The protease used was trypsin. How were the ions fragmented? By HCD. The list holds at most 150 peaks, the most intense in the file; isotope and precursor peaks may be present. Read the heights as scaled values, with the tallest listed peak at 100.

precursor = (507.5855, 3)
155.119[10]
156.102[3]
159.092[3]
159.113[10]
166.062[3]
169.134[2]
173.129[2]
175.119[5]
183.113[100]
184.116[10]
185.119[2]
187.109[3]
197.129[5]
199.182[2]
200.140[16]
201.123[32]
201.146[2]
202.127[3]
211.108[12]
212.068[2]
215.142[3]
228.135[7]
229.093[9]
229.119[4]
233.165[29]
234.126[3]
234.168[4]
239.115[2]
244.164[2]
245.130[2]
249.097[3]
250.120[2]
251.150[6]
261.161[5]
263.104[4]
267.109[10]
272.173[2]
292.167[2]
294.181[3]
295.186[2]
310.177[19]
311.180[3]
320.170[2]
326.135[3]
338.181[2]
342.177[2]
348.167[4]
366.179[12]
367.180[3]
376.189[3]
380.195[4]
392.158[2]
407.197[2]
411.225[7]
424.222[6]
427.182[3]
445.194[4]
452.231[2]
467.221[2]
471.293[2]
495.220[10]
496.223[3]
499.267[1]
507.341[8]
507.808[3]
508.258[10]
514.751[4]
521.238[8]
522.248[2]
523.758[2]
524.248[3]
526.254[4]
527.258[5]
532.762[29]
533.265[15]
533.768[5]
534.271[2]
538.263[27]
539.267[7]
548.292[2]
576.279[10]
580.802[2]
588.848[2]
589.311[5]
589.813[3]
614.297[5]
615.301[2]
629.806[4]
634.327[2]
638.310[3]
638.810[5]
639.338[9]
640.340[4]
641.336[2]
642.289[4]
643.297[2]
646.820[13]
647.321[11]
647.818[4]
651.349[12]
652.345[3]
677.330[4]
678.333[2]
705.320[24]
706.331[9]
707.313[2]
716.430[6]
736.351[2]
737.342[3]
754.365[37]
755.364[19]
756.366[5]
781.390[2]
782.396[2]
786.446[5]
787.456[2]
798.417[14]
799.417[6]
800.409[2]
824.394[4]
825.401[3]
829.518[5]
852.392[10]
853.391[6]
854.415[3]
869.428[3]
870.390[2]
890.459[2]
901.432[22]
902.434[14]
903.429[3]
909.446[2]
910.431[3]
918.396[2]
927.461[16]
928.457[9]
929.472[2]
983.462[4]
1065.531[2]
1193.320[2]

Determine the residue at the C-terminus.
That is lysine (K).

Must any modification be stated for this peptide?
No modifications to list.

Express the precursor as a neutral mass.
Applying (m/z − 1.00728) × 3 yields 1519.735 Da.

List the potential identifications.
EVDLHEFINNYK
P(correct): 99%
Next best: none found

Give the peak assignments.
201.123 (a2); 202.127 (a2+i); 211.108 (b2-H2O); 229.119 (b2); 292.167 (y2-H2O); 310.177 (y2); 311.180 (y2+i); 326.135 (b3-H2O); 342.177 (int INN); 366.179 (int DLH); 367.180 (int DLH+i); 380.195 (int LHE); 392.158 (int NNY); 407.197 (y3-NH3); 424.222 (y3); 495.220 (int DLHE); 496.223 (int DLHE+i); 521.238 (y4-NH3); 523.758 (y8-H2O^2); 524.248 (y8-NH3^2); 532.762 (y8^2); 533.265 (y8^2+i); 533.768 (y8^2+2i); 534.271 (y8^2+3i); 538.263 (y4); 539.267 (y4+i); 576.279 (b5-H2O); 589.311 (y9^2); 589.813 (y9^2+i); 634.327 (y5-NH3); 638.310 (y10-NH3^2); 646.820 (y10^2); 647.321 (y10^2+i); 647.818 (y10^2+2i); 651.349 (y5); 705.320 (b6-H2O); 781.390 (y6-NH3); 782.396 (y6-NH3+i); 798.417 (y6); 799.417 (y6+i); 852.392 (b7-H2O); 853.391 (b7-H2O+i); 909.446 (y7-H2O); 910.431 (y7-NH3); 927.461 (y7); 928.457 (y7+i)